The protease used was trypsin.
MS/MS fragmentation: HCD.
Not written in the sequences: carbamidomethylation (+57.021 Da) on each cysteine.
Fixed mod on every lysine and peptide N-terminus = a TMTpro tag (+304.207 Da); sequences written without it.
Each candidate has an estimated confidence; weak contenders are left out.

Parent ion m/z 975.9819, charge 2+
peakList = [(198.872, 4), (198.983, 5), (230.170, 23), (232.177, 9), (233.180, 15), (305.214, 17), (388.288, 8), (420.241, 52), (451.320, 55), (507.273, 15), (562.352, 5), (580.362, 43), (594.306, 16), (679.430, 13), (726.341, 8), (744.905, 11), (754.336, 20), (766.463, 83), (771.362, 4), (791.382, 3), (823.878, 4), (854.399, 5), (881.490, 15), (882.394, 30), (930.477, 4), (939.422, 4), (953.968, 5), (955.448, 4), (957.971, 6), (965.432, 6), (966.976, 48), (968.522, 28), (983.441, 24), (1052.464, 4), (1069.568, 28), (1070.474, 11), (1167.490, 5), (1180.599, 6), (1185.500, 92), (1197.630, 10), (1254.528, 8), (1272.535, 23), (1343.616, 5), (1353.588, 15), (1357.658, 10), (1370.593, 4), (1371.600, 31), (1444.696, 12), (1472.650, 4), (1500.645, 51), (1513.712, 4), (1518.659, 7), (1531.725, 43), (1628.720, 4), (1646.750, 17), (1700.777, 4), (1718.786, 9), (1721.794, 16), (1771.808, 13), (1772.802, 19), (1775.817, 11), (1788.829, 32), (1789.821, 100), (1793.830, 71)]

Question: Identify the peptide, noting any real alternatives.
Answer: DSSCQTSN[+0.9840]SVEK (firm)

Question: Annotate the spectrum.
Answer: 451.320 (y1); 580.362 (y2); 679.430 (y3); 766.463 (y4); 881.490 (y5); 968.522 (y6); 1069.568 (y7); 1197.630 (y8); 1357.658 (y9); 1444.696 (y10); 1531.725 (y11); 420.241 (b1); 507.273 (b2); 594.306 (b3); 754.336 (b4); 882.394 (b5); 983.441 (b6); 1070.474 (b7); 1185.500 (b8); 1272.535 (b9); 1371.600 (b10); 1500.645 (b11); 562.352 (y2-H2O); 1180.599 (y8-NH3); 1513.712 (y11-H2O); 965.432 (b6-H2O); 1052.464 (b7-H2O); 1167.490 (b8-H2O); 1254.528 (b9-H2O); 1353.588 (b10-H2O); 726.341 (a4); 854.399 (a5); 955.448 (a6); 1472.650 (a11); 966.976 (prec-H2O++); 305.214 (cleaved tag)

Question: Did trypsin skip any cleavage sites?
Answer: None present.

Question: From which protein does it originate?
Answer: Breast carcinoma-amplified sequence 1 homolog (Bcas1, Q80YN3), residues 511 to 522.